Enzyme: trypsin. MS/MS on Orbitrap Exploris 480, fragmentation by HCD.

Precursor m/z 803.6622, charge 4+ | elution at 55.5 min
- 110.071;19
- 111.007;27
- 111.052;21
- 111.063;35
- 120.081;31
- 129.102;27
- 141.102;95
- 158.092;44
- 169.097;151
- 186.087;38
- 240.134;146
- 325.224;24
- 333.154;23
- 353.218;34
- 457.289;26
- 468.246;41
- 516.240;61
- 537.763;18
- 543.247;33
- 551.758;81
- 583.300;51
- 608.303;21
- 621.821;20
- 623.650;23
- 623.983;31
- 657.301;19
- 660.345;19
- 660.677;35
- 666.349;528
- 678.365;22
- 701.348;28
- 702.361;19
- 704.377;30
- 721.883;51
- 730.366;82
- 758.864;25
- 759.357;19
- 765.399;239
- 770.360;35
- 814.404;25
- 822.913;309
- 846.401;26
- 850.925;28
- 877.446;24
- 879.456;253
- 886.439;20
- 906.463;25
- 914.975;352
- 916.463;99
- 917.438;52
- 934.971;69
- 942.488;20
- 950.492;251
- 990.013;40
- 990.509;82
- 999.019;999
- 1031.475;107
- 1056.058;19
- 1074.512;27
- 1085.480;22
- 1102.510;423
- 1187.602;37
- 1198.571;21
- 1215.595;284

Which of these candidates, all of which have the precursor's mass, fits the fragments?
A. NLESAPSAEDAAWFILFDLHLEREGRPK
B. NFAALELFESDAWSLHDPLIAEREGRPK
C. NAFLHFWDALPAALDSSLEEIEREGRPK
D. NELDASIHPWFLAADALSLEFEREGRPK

C fits best.

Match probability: 0.99
Fragment ions:
110.071 → imm. H
120.081 → imm. F
129.102 → y1-H2O
141.102 → PA-CO internal
158.092 → a2
169.097 → PA internal
186.087 → b2
240.134 → PAA internal
333.154 → b3
353.218 → ALPA internal
457.289 → y4
468.246 → PAALD internal
516.240 → b8++
543.247 → b9-NH3++
551.758 → b9++
583.300 → b5
608.303 → b10++
621.821 → y10++
666.349 → y18+++
678.365 → y11++
721.883 → y12++
730.366 → b6
765.399 → y13++
814.404 → y14-NH3++
822.913 → y14++
879.456 → y15++
906.463 → y16-NH3++
914.975 → y16++
950.492 → y17++
990.013 → y18-H2O++
990.509 → y18-NH3++
999.019 → y18++
1031.475 → b8
1074.512 → a9
1085.480 → b9-NH3
1102.510 → b9
1187.602 → a10
1198.571 → b10-NH3
1215.595 → b10